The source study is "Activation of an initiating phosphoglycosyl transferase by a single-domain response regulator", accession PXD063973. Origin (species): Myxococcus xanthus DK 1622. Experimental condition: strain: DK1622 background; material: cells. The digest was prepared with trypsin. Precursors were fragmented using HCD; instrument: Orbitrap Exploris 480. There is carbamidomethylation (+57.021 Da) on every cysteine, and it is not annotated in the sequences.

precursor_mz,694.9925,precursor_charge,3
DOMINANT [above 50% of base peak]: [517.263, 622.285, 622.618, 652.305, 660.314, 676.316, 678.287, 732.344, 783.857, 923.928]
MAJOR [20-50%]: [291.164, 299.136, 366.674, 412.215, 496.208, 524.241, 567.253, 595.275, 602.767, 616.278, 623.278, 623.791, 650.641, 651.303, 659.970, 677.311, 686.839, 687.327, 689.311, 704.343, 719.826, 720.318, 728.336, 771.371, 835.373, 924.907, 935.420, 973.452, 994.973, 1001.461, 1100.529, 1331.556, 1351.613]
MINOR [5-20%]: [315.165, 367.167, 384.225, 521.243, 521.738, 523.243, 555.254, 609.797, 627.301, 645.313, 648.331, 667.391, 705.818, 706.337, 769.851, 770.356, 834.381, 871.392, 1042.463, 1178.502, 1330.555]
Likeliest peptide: HVTGEAHPPDYPHQPSNIS
Match confidence: very strong, 99%
PTMs: none
Chemical formula: C91H131N27O30
Error: +0.1 ppm
From protein: Methylenetetrahydrofolate--tRNA-(uracil-5-)-methyltransferase TrmFO (trmFO, Q9S449)
Residues: 388-406
Taxon: Myxococcus xanthus
Neutral mass: 2081.956 Da
Peptide ends: one end was not made by the enzyme
Peak labels: y5 at 517.263 | y6 at 645.313 | y12 at 1351.613 | y12²⁺ at 676.316 | y17²⁺ at 923.928 | y17³⁺ at 616.278 | y18²⁺ at 973.452 | b5 at 524.241 | b6 at 595.275 | b7 at 732.344 | b7²⁺ at 366.674 | b10²⁺ at 521.243 | b11²⁺ at 602.767 | b12²⁺ at 651.303 | b13²⁺ at 719.826 | b14²⁺ at 783.857 | y3-H2O at 315.165 | y6-H2O at 627.301 | y14-H2O²⁺ at 771.371 | a7 at 704.343 | p-NH3³⁺ at 689.311 | PSN internal at 299.136